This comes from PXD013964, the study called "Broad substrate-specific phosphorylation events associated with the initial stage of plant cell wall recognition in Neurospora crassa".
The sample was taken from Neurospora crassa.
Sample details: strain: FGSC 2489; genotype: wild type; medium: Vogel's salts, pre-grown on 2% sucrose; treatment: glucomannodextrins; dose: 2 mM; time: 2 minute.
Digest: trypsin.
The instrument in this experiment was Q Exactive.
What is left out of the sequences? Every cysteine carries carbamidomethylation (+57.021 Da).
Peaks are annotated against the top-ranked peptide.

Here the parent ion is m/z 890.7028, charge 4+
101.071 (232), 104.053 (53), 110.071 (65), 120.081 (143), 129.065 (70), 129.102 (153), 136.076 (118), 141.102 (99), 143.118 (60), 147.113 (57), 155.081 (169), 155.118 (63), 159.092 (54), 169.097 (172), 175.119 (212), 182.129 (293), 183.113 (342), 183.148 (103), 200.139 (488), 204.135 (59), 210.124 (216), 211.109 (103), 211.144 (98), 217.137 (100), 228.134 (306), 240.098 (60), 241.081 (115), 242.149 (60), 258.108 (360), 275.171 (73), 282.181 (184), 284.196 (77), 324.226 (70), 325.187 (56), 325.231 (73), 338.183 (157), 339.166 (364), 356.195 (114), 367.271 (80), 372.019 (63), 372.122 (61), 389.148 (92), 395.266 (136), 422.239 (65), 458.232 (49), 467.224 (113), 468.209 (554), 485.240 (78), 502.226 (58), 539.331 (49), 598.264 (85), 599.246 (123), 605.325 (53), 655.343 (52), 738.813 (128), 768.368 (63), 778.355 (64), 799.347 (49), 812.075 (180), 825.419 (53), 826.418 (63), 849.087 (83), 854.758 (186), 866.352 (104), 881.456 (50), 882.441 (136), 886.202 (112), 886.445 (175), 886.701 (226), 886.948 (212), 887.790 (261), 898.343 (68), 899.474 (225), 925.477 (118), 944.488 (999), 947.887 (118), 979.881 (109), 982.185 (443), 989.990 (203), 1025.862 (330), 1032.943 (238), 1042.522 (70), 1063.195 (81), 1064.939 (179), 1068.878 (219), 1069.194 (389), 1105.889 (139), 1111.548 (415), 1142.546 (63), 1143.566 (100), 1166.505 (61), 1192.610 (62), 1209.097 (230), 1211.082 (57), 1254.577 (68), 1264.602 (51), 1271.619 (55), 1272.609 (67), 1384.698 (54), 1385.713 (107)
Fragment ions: 175.119 = y1 +R, 655.343 = y7, 605.325 = y12²⁺, 989.990 = y19²⁺, 812.075 = y23³⁺, 854.758 = y24³⁺ +Q, 925.477 = y26³⁺ +LV, 944.488 = y27³⁺ +G, 982.185 = y28³⁺ +L, 1025.862 = y29³⁺ +M, 1068.878 = y30³⁺ +E, 1111.548 = y31³⁺ +Q, 228.134 = b2 +QV, 356.195 = b3 +Q, 485.240 = b4 +E, 899.474 = b8, 887.790 = b24³⁺, 1192.610 = y12-NH3, 1209.097 = y23-NH3²⁺, 1272.609 = y24-H2O²⁺, 210.124 = b2-H2O, 211.109 = b2-NH3, 338.183 = b3-H2O, 339.166 = b3-NH3, 467.224 = b4-H2O, 468.209 = b4-NH3, 598.264 = b5-H2O, 599.246 = b5-NH3, 768.368 = b7-H2O, 881.456 = b8-H2O, 882.441 = b8-NH3, 101.071 = a1, 200.139 = a2, 886.202 = precursor-H2O⁴⁺, 886.445 = precursor-NH3⁴⁺, 129.065 = int. AG, 141.102 = int. PA-CO, 155.081 = int. PG, 169.097 = int. PA, 240.098 = int. QE-H2O, 258.108 = int. QE, 284.196 = int. LGL, 325.187 = int. VQP, 389.148 = int. QEM, 104.053 = Imm-M, 120.081 = Imm-F, 886.701 = precursor-NH3⁴⁺ 13C, 886.948 = precursor-NH3⁴⁺ 13C2
Likeliest peptide: QVQEMLGLVQPAMRPGMPMQQPGRPFPAGPASR (prob. 90%)
PTMs: none
Molecular formula: C154H251N47O42S4
Monoisotopic mass: 3558.7833 Da
Precursor error: -0.3 ppm
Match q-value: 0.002
Residues the ladder does not order: Q1-V2, P11-R14, P15-Q21, P22-R24, P25-F26, P27-S32